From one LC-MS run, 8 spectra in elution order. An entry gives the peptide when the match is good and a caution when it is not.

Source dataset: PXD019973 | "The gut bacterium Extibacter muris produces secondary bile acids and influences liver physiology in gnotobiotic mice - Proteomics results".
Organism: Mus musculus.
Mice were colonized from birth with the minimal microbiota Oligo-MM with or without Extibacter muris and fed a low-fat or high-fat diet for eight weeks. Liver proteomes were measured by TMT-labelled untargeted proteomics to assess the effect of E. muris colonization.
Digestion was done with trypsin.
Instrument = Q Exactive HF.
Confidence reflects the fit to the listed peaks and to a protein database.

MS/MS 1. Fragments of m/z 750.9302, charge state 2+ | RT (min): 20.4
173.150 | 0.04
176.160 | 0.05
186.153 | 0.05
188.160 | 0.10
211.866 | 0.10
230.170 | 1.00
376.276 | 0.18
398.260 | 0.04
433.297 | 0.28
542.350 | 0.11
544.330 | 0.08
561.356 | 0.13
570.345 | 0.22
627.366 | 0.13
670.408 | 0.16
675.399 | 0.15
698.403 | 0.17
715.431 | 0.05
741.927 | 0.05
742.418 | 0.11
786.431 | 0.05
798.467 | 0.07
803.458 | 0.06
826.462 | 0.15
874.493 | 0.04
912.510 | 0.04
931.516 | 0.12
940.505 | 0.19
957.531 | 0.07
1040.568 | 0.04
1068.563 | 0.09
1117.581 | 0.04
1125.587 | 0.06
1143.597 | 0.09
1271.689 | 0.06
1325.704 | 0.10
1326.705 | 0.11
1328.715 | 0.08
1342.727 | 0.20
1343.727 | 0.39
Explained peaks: {"376.28": "y1", "433.30": "y2", "561.36": "y3", "675.40": "y4", "803.46": "y5", "957.53": "y7", "1143.60": "y9", "544.33": "b3", "698.40": "b5", "826.46": "b6", "940.51": "b7", "1068.56": "b8", "1125.59": "b9", "786.43": "y5-NH3", "398.26": "b2-NH3", "670.41": "a5", "798.47": "a6", "912.51": "a7", "1040.57": "a8", "741.93": "p-H2O++", "742.42": "p-NH3++", "230.17": "intact tag"}
Call: (tmt)-KGEGPQNQGK(tmt) - 0.65; alternatively K(tmt)GEGPQNQGK(tmt) - 0.30
Protein's organism: Mus musculus

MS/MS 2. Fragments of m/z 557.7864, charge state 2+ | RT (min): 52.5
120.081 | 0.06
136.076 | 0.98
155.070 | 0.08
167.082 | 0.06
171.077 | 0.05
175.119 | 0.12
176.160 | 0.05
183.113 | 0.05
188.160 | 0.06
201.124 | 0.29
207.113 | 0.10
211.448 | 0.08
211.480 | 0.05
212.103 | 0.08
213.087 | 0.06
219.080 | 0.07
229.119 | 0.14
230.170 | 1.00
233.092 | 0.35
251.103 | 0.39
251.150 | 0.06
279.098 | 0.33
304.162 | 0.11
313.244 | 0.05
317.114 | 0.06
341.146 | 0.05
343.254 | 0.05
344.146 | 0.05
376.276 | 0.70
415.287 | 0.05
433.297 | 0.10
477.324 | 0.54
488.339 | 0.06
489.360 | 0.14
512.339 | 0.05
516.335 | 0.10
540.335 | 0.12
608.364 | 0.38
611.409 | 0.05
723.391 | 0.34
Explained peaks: {"376.28": "y1", "477.32": "y2", "608.36": "y3", "723.39": "y4", "279.10": "b2", "251.10": "a2", "201.12": "internal-DI-CO", "229.12": "internal-DI", "344.15": "internal-DID", "136.08": "immonium Y", "230.17": "intact tag"}
Call: YDIDMTK(tmt) - 0.98
Modifications: a TMT 6/10/11-plex tag on K7
Share of listed intensity explained: 68%
Backbone bonds with an ion: 5 of 6
Protein's organism: Mus musculus
Residues whose order the peaks leave open: Y1-D2

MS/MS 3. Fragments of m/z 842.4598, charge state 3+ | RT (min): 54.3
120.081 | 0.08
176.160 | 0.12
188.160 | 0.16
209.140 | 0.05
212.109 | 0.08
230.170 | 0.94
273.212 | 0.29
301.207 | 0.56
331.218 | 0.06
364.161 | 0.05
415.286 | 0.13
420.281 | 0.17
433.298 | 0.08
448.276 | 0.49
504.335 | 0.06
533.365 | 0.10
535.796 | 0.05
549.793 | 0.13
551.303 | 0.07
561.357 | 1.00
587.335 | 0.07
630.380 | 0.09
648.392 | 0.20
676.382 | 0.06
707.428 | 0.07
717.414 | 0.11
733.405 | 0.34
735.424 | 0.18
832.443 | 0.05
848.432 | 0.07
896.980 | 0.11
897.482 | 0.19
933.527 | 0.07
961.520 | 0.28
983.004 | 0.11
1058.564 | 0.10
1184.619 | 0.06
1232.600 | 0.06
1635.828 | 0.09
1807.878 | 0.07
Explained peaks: {"504.34": "y2", "676.38": "y4", "733.41": "y5", "301.21": "b1", "448.28": "b2", "561.36": "b3", "648.39": "b4", "735.42": "b5", "961.52": "b7", "549.79": "b8++", "630.38": "b4-H2O", "717.41": "b5-H2O", "273.21": "a1", "420.28": "a2", "533.37": "a3", "707.43": "a5", "933.53": "a7", "364.16": "internal-PEH", "415.29": "internal-GK(tmt)", "587.34": "internal-GN(deam)GK(tmt)", "120.08": "immonium F", "230.17": "intact tag"}
Call: (tmt)-AFLSSPEHVNRPINGN(deam)GK(tmt)Q selected as M+1 - 0.80

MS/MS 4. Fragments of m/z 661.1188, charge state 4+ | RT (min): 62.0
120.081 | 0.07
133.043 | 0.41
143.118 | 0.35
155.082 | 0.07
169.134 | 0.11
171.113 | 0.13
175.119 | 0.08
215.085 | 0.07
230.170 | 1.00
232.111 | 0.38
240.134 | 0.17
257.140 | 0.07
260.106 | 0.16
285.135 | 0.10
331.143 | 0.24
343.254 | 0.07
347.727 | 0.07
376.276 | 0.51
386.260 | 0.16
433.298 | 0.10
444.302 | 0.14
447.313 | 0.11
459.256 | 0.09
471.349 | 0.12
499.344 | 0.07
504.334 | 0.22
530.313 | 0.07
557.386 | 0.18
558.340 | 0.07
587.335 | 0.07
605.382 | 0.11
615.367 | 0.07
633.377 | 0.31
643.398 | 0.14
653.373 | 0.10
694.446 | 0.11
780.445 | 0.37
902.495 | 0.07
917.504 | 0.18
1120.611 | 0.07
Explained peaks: {"376.28": "y1", "504.33": "y2", "633.38": "y3", "780.45": "y4", "917.50": "y5", "459.26": "y5++", "171.11": "b2", "331.14": "b3", "615.37": "y3-H2O", "143.12": "a2", "530.31": "internal-K(tmt)GD", "587.34": "internal-K(tmt)GDG", "643.40": "internal-LK(tmt)GD", "120.08": "immonium F", "133.04": "immonium C(cam)", "230.17": "intact tag"}
Call: AVC(cam)VLK(tmt)GDGPVQGTIHFEQK(tmt) - 0.90
Modifications: carbamidomethylation on C3, a TMT 6/10/11-plex tag on K6 and a TMT 6/10/11-plex tag on K20
Share of listed intensity explained: 61%
Backbone bonds with an ion: 7 of 19
Protein's organism: Mus musculus
Residues whose order the peaks leave open: A1-V2, V4-I15

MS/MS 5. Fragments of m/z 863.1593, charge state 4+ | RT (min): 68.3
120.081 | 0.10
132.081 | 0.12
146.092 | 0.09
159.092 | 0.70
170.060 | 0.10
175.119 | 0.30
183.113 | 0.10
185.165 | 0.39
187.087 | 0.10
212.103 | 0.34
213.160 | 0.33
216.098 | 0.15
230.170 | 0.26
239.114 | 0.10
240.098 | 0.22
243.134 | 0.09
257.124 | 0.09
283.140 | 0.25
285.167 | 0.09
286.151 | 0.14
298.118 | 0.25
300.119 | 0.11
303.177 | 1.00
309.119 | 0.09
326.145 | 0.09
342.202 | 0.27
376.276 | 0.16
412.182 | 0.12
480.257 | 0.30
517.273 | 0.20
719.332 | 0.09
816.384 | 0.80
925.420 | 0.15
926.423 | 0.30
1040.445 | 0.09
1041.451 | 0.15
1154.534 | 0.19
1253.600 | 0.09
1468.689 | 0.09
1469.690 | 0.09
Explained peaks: {"175.12": "y1", "303.18": "y2", "517.27": "y4", "719.33": "y6", "816.38": "y7", "213.16": "b2", "342.20": "b3", "1253.60": "b24++", "285.17": "y2-H2O", "286.15": "y2-NH3", "185.17": "a2", "212.10": "internal-PN", "216.10": "internal-ASG", "243.13": "internal-LE", "283.14": "internal-PNA", "300.12": "internal-PSD", "412.18": "internal-PNAE", "120.08": "immonium F", "159.09": "immonium W"}
Call: VLEVASGSGQHAAHFAQAFPNAEWQPSDVDQR - 0.90
Modifications: none
Share of listed intensity explained: 64%
Backbone bonds with an ion: 8 of 31
Protein's organism: Mus musculus
Residues whose order the peaks leave open: V1-L2, V4-W24, S27-D28, V29-D30

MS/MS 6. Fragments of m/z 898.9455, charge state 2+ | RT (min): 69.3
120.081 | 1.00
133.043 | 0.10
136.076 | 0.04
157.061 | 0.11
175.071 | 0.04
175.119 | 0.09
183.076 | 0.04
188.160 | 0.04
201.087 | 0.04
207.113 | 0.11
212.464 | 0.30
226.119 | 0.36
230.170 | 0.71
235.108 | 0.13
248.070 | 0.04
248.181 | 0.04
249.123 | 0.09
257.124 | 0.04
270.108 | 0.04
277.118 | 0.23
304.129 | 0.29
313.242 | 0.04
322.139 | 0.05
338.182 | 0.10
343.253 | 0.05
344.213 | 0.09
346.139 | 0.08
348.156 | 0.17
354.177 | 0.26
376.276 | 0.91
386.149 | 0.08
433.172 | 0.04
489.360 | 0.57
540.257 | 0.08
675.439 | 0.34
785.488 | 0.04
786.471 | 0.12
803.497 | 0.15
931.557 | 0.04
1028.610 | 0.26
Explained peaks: {"376.28": "y1", "489.36": "y2", "675.44": "y3", "803.50": "y4", "931.56": "y5", "1028.61": "y6", "175.07": "b2", "322.14": "b3", "785.49": "y4-H2O", "786.47": "y4-NH3", "157.06": "b2-H2O", "304.13": "b3-H2O", "433.17": "b4-H2O", "183.08": "internal-EA-H2O", "201.09": "internal-EA", "207.11": "internal-SF-CO", "226.12": "internal-PQ", "235.11": "internal-SF", "248.07": "internal-SC(cam)", "249.12": "internal-FE-CO", "257.12": "internal-QQ", "277.12": "internal-FE", "348.16": "internal-FEA", "354.18": "internal-PQQ", "386.15": "internal-C(cam)PQ", "540.26": "internal-PQQW", "120.08": "immonium F", "133.04": "immonium C(cam)", "230.17": "intact tag"}
Call: SSFEASC(cam)PQQWIK(tmt) - 0.99
Modifications: carbamidomethylation on C7 and a TMT 6/10/11-plex tag on K13
Share of listed intensity explained: 88%
Backbone bonds with an ion: 8 of 12
Protein's organism: Mus musculus
Residues whose order the peaks leave open: E4-C7

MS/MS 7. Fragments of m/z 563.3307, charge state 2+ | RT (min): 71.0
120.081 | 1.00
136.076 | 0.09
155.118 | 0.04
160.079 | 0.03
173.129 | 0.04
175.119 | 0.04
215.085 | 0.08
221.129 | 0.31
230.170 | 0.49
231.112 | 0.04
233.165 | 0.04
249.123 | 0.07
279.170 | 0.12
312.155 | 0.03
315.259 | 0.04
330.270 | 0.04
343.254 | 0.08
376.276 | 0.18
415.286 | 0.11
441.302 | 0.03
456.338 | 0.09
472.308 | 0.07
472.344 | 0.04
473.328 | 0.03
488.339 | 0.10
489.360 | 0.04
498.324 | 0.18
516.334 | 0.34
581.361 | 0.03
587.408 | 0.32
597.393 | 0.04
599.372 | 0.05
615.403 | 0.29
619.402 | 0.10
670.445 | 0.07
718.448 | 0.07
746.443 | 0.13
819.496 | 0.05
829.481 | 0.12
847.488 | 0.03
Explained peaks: {"279.17": "y2", "415.29": "b2", "516.33": "b3", "615.40": "b4", "746.44": "b5", "847.49": "b6", "498.32": "b3-H2O", "597.39": "b4-H2O", "829.48": "b6-H2O", "330.27": "a1", "488.34": "a3", "587.41": "a4", "718.45": "a5", "819.50": "a6", "221.13": "internal-TF-CO", "231.11": "internal-TF-H2O", "249.12": "internal-TF", "120.08": "immonium F", "230.17": "intact tag"}
Call: K(tmt)GTVMTFL - 0.65; alternatively (tmt)-KGTVMTFL - 0.05

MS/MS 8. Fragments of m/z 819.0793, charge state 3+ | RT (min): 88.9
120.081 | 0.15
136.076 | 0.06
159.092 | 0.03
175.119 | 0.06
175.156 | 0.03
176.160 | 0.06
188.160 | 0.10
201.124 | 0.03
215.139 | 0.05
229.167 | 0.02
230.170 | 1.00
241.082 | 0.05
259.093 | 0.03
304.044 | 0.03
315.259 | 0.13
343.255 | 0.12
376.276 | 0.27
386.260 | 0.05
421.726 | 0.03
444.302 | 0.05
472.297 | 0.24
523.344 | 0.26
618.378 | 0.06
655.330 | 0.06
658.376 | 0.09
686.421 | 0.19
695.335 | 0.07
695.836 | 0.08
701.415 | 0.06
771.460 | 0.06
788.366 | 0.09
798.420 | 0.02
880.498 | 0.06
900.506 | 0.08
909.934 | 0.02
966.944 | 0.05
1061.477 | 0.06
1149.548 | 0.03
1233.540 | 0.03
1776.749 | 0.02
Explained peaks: {"376.28": "y1", "523.34": "y2", "880.50": "y5", "343.26": "b1", "472.30": "b2", "658.38": "b3", "771.46": "b4", "900.51": "b5", "695.34": "b9++", "788.37": "b11++", "966.94": "b14++", "315.26": "a1", "444.30": "a2", "120.08": "immonium F", "159.09": "immonium W", "230.17": "intact tag", "695.84": "b9++ isotope"}
Call: (tmt)-IEWLESHQDADIEDFK(tmt) with a sodium ion in place of a proton (+21.982 Da) (unlocalised) - 0.90
Protein's organism: Mus musculus